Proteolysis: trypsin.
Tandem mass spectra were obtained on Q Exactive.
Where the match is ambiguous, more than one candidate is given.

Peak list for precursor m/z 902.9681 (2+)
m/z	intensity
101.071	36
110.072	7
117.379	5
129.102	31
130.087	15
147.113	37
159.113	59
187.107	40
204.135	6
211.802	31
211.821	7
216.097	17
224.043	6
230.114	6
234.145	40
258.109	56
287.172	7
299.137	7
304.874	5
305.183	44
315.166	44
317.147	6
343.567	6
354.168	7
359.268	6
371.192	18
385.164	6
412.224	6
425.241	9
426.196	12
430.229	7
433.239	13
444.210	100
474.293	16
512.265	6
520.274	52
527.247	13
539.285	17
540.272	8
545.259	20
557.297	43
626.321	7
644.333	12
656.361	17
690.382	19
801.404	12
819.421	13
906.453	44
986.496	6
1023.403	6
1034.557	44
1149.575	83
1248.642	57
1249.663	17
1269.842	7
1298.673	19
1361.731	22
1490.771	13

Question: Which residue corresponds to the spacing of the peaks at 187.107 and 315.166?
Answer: For a gap of 128.059, the match is glutamine (Q), with residue mass 128.059.

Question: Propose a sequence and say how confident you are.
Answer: SVQELVDKSEGISQASK [99%]

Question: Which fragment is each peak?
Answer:
444.210  b4
1149.575  y11
159.113  a2
1248.642  y12
258.109  QE internal
520.274  y5
1034.557  y10
305.183  y3
906.453  y9
315.166  b3
557.297  b5
187.107  b2
234.145  y2
147.113  y1
101.071  immonium Q
129.102  y1-H2O
1361.731  y13
690.382  y7
371.192  QEL internal
216.097  SQ internal
539.285  b5-H2O
656.361  b6
130.087  y1-NH3
819.421  y8
433.239  y4
1490.771  y14
426.196  b4-H2O
801.404  y8-H2O
540.272  b5-NH3
287.172  a3
430.229  VDKS internal
230.114  QE-CO internal

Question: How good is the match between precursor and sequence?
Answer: By calculation the m/z is 902.9680, which means an error of +0.1 ppm.